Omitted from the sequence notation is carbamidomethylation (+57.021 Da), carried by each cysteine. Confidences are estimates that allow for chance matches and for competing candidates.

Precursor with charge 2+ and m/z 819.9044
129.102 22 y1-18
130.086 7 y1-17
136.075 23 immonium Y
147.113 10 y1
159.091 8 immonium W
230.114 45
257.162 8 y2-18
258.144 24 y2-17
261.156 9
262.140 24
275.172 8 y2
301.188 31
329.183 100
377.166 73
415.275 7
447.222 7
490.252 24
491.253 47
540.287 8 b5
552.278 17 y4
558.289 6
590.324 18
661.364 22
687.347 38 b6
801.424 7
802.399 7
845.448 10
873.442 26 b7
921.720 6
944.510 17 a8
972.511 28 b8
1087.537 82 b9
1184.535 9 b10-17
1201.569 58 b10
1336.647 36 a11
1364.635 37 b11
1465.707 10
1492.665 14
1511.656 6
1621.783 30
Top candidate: RAPNTFWVDNYQK
P(correct): 99%
Calculated monoisotopic mass: 1637.7950 Da
Error: -0.5 ppm
Matched intensity: 48%
Bond coverage: 8 of 12
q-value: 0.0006
Protein match: Exosome complex component RRP40 (LOC113501751, A0A7E5WF35)
Protein positions: 51-63

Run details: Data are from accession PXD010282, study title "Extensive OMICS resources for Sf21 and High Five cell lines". Organisms in this study: Spodoptera frugiperda and Trichoplusia ni. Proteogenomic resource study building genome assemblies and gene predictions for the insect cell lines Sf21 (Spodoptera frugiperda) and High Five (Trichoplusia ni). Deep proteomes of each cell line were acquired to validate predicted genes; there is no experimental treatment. The sample: strain: High Five; material: cells; extract: tryptic peptides, high pH reversed-phase prefractionated; method: MaxQuant Andromeda peak list, HCD FTMS. Digestion of the proteins employed trypsin. Multiply charged fragments may be listed at their singly charged m/z, since the data were charge-deconvoluted.